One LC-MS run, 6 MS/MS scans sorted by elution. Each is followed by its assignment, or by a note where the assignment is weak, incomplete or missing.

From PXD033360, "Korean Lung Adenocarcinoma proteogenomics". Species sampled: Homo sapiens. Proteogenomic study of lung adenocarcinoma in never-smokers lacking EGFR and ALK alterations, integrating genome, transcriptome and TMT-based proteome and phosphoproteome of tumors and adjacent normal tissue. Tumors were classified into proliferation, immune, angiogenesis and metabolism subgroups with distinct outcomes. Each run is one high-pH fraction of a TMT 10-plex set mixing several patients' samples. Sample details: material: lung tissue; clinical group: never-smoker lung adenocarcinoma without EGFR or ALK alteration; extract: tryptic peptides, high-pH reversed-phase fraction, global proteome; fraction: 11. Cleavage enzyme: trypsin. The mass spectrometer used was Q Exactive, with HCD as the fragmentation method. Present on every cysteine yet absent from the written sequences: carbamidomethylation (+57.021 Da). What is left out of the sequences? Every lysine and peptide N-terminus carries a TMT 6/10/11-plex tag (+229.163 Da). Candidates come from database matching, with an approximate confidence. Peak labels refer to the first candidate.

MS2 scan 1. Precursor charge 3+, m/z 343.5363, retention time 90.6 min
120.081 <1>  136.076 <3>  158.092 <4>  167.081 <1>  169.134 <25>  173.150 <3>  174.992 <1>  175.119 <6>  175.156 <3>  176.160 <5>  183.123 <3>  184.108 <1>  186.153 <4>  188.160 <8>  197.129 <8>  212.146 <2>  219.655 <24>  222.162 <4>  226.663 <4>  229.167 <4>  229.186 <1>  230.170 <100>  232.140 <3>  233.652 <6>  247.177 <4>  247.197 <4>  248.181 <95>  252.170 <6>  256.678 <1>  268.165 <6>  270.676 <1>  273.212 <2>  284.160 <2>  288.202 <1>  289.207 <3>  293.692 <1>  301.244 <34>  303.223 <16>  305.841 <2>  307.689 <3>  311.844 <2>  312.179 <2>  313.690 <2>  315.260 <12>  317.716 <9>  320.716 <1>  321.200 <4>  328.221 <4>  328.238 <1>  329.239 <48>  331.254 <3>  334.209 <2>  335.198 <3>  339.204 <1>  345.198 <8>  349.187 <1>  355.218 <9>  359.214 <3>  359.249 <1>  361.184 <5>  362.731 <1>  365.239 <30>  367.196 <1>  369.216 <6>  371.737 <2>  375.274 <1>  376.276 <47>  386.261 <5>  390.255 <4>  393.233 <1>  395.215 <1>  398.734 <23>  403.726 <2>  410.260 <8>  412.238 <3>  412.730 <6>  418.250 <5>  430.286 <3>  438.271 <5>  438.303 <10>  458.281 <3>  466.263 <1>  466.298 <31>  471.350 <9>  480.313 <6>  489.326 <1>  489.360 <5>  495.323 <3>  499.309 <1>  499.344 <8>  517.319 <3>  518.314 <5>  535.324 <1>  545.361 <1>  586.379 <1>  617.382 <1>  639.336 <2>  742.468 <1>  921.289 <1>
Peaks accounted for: no assignments
Peptide candidates: unknown

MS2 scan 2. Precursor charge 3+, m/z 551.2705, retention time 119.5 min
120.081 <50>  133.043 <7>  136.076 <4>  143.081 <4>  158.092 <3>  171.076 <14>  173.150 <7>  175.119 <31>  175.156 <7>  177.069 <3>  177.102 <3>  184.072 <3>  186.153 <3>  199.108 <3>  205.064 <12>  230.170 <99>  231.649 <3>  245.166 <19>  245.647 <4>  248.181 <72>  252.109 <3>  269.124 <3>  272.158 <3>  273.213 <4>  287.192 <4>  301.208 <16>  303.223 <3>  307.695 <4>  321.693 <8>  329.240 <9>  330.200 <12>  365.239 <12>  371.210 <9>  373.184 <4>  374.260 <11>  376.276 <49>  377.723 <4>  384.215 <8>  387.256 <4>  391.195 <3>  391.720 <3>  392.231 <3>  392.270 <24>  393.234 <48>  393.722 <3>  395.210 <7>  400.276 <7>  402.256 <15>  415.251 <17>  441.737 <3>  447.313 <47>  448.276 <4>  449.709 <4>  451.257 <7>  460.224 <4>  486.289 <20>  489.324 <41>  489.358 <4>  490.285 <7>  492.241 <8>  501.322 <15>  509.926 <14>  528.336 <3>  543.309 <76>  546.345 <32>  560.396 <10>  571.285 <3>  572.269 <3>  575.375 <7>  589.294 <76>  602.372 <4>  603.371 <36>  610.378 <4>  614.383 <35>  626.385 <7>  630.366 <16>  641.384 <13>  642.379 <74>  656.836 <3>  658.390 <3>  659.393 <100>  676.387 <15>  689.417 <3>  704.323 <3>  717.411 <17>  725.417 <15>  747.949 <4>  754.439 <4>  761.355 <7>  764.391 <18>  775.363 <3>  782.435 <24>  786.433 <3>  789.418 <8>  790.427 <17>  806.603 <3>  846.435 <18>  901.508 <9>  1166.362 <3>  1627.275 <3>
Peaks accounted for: 230.170 is intact tag, 589.294 is y5, 393.234 is b1, 603.371 is b3, 175.119 is y1, 717.411 is b4, 365.239 is a1, 492.241 is y4, 490.285 is b2, 575.375 is a3, 133.043 is imm(C(cam)), 136.076 is imm(Y), 373.184 is y3-H2O, 158.092 is y1-NH3, 391.195 is y3, 704.323 is y6, 775.363 is y7, 571.285 is y5-H2O, 572.269 is y5-NH3, 689.417 is a4
Peptide candidates:
#1 YPLNCADPTSER [99%]

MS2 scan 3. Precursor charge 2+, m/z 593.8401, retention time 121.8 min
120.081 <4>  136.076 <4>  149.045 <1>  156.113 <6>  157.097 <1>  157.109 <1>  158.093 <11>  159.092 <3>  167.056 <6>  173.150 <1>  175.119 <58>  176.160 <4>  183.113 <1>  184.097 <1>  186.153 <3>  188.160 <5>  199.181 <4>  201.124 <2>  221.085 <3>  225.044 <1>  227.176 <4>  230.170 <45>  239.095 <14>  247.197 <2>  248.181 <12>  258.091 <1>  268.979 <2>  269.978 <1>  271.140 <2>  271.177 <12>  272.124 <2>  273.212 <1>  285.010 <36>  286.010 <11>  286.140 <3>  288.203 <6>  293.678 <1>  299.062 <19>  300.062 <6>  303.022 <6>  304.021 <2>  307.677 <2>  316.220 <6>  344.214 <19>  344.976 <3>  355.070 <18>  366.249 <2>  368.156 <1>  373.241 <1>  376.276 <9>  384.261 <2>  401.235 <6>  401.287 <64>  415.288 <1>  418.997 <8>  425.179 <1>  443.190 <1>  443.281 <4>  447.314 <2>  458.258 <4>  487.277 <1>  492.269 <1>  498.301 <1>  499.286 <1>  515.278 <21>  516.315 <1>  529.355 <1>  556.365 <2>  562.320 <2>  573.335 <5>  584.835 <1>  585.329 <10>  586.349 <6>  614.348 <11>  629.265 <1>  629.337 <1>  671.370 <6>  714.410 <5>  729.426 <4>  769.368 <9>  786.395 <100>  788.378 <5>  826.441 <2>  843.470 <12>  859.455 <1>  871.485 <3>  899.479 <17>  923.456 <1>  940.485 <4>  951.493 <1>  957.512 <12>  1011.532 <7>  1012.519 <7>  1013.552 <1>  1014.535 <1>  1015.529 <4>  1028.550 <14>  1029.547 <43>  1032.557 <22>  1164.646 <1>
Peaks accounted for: 786.395 is b7, 401.287 is y3, 175.119 is y1, 230.170 is intact tag, 515.278 is b4, 344.214 is b1, 899.479 is b8, 843.470 is y9, 271.177 is y2-NH3, 614.348 is b5, 158.093 is y1-NH3, 585.329 is prec-NH3(2+), 769.368 is b7-NH3, 671.370 is b6, 288.203 is y2, 586.349 is a5, 401.235 is b2, 316.220 is a1, 573.335 is y5, 199.181 is IL-CO internal, 458.258 is b3, 227.176 is IL internal, 729.426 is y7, 286.140 is GDI internal, 871.485 is a8, 826.441 is y9-NH3, 272.124 is VGD internal, 384.261 is y3-NH3, 271.140 is GGGV internal, 516.315 is y4, 499.286 is y4-NH3, 373.241 is a2, 157.097 is GV internal, 498.301 is y4-H2O, 584.835 is prec-H2O(2+), 157.109 is y1-H2O
Peptide candidates:
#1 NGGGVGDILR [99%]

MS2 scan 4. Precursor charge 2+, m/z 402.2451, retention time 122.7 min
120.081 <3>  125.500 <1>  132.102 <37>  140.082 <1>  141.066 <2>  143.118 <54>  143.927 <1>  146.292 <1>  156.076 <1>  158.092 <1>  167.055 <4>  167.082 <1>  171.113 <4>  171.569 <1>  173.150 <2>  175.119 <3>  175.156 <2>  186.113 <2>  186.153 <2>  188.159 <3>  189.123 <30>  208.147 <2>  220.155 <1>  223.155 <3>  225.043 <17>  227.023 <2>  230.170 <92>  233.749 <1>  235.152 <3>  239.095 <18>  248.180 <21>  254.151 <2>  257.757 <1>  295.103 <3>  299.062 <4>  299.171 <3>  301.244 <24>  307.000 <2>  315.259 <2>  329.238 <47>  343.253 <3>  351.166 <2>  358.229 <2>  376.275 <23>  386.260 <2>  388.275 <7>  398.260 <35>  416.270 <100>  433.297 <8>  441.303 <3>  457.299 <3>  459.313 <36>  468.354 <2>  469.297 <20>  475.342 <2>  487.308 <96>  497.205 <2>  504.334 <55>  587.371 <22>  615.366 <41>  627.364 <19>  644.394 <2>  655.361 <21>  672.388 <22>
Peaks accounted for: no assignments
Peptide candidates: unassigned

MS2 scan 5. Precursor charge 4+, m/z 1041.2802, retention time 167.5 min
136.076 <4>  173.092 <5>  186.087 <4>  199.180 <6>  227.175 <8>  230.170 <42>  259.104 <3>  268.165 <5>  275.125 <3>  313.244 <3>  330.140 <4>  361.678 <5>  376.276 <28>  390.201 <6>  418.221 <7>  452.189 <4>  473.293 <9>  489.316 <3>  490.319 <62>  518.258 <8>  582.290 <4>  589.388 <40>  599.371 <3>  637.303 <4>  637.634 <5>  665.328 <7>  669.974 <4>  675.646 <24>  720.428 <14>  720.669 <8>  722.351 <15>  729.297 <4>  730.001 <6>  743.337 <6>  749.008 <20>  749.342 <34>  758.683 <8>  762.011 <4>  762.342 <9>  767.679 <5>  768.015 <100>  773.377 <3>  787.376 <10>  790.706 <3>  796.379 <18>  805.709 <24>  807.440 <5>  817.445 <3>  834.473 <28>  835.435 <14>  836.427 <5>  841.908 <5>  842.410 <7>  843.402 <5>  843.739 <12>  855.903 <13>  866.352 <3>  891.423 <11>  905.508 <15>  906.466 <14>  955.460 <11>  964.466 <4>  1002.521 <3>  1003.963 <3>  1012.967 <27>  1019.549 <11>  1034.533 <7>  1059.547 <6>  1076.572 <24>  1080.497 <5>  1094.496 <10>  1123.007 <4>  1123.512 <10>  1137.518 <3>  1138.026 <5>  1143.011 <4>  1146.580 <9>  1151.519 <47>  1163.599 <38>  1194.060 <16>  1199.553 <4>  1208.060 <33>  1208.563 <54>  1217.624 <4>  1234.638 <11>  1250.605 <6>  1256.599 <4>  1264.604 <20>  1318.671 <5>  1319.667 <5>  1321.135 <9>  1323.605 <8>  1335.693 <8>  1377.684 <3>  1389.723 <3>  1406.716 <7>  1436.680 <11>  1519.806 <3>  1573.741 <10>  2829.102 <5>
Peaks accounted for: no assignments
Peptide candidates: no confident match

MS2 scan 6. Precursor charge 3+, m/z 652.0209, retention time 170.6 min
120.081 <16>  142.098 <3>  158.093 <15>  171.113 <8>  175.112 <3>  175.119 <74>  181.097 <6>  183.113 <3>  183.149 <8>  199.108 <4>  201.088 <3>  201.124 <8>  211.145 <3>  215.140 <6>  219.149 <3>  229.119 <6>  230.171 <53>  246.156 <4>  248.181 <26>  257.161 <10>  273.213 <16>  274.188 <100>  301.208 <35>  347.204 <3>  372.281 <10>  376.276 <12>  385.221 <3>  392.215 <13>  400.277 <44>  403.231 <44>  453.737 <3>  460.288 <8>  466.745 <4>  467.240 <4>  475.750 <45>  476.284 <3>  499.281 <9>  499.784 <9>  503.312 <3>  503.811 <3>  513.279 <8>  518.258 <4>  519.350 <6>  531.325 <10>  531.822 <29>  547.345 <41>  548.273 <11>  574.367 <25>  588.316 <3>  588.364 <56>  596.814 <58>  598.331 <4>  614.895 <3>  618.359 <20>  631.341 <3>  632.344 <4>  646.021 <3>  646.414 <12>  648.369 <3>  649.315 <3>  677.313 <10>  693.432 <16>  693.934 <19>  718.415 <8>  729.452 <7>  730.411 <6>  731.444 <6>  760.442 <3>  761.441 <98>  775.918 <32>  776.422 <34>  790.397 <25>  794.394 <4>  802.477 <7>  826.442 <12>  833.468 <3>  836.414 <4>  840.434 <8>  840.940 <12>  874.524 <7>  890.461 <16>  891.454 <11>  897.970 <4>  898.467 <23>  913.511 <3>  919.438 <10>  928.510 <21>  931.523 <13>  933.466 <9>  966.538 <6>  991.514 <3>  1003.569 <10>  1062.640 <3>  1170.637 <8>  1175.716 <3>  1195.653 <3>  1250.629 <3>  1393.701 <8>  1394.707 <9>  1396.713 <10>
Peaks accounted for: no assignments
Peptide candidates: none found